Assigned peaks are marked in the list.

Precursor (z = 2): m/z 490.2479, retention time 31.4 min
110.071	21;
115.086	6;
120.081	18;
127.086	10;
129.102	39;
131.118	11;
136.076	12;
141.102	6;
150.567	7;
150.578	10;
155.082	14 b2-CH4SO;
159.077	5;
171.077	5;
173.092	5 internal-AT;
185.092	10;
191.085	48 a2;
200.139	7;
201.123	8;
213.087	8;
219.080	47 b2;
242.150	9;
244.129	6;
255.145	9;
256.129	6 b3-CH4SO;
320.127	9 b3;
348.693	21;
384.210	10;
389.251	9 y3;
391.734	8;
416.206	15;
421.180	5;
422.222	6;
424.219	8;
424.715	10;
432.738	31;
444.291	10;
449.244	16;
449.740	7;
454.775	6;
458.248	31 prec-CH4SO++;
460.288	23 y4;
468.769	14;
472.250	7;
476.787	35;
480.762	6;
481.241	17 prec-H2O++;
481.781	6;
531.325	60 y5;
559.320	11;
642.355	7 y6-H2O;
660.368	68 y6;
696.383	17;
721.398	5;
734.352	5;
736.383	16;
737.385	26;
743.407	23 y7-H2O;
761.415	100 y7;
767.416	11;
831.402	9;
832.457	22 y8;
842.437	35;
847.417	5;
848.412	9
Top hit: M(+15.99)ATEAARTL (confidence 99%)
Theoretical neutral mass: 978.4804 Da
Precursor mass error: +0.8 ppm
Bond coverage: 6 of 8
Observed mass: 978.481 Da

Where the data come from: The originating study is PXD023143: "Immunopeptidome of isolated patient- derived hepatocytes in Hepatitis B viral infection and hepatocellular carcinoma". Sample organism: Homo sapiens. Note that the peptides were measured with no protease digestion. MS/MS on Orbitrap Fusion Lumos, fragmentation by HCD.